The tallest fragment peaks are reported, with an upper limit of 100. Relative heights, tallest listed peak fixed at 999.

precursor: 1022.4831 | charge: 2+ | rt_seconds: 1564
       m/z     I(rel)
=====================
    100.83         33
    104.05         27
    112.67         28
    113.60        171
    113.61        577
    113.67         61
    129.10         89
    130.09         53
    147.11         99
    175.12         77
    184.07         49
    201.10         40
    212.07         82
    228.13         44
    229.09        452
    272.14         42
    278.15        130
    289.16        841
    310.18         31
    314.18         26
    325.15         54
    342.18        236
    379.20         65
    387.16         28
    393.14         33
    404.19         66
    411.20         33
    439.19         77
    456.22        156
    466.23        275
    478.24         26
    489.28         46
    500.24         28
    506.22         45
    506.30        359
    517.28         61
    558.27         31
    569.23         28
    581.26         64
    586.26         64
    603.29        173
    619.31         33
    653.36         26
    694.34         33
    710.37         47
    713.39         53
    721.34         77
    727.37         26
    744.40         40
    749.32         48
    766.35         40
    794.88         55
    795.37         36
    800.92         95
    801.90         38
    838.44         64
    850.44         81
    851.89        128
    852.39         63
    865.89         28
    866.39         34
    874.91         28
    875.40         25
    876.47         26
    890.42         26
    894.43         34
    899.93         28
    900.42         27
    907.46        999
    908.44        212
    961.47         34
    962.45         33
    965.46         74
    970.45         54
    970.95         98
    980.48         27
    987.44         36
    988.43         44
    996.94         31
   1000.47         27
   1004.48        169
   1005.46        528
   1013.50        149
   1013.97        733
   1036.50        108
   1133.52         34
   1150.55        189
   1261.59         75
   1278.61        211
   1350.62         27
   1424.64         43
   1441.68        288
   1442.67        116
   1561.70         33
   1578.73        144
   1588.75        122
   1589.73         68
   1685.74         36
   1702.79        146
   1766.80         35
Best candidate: NNLNFYQNGERIDSTMK (prob. 0.99)
Mods: none | Molecular formula: C86H134N26O30S | Precursor error: +1.8 ppm | Cleavages seen: 15 of 16 | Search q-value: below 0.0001 | Observed mass: 2042.952 Da | Order not shown by the fragments: G9-E10
Peak assignments: 104.05 imm M, 129.10 y1-H2O+, 130.09 y1-NH3+, 147.11 y1+, 201.10 a2+, 212.07 b2-NH3+, 228.13 internal-NL, 229.09 b2+, 278.15 y2+, 314.18 a3+, 325.15 b3-NH3+, 342.18 b3+, 379.20 y3+, 439.19 b4-NH3+, 456.22 b4+, 466.23 y4+, 581.26 y5+, 586.26 b5-NH3+, 603.29 b5+, 694.34 y6+, 721.34 y12++, 749.32 b6-NH3+, 766.35 b6+, 794.88 y13++, 850.44 y7+, 851.89 y14++, 874.91 b15-H2O++, 875.40 b15-NH3++, 894.43 b7+, 899.93 y15-NH3++, 908.44 y15++, 961.47 y8-H2O+, 962.45 y8-NH3+, 965.46 y16++, 1013.50 p-H2O++, 1013.97 p-NH3++, 1036.50 y9+, 1133.52 y10-NH3+, 1150.55 y10+, 1261.59 y11-NH3+, 1278.61 y11+, 1350.62 b11+, 1424.64 y12-NH3+, 1441.68 y12+, 1561.70 b13-NH3+, 1578.73 b13+, 1588.75 y13+, 1685.74 y14-NH3+, 1702.79 y14+, 1766.80 b15+

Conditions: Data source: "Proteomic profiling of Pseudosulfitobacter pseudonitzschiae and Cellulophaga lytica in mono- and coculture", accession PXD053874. Species listed for the study: Cellulophaga lytica and Pseudosulfitobacter pseudonitzschiae. Sample conditions: material: cells from agar colonies; medium: RMAR agar (1.2% agar). For digestion, trypsin was used. Run on Orbitrap Exploris 480, fragmented with HCD.